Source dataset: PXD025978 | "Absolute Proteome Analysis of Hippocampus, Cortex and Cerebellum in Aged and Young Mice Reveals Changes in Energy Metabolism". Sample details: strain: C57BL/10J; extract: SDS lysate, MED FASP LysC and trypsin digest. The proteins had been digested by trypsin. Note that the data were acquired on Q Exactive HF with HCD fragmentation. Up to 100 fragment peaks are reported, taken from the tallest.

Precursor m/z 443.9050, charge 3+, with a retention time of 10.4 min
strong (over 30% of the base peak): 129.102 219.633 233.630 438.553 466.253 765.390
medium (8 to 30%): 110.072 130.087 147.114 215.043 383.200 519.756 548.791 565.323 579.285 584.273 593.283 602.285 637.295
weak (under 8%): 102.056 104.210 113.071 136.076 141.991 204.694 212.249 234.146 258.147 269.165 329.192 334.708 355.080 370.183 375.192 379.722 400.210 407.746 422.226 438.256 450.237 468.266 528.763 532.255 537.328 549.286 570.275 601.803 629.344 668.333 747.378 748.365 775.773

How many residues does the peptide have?
The peptide has 11 residues.

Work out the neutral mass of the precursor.
1328.693 Da [(m/z − 1.00728) × 3].

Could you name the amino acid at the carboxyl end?
K = lysine.

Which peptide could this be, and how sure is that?
RATHVPYRDSK [secure]

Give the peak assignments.
110.072 = H immonium, 129.102 = y1-H2O, 130.087 = y1-NH3, 136.076 = Y immonium, 147.114 = y1, 233.630 = b4^2+, 234.146 = y2, 329.192 = b3, 383.200 = y6^2+, 438.256 = a4, 466.253 = b4, 532.255 = int. PYRD, 537.328 = a5, 548.791 = b9^2+, 565.323 = b5, 668.333 = y5, 747.378 = y6-H2O, 748.365 = y6-NH3, 765.390 = y6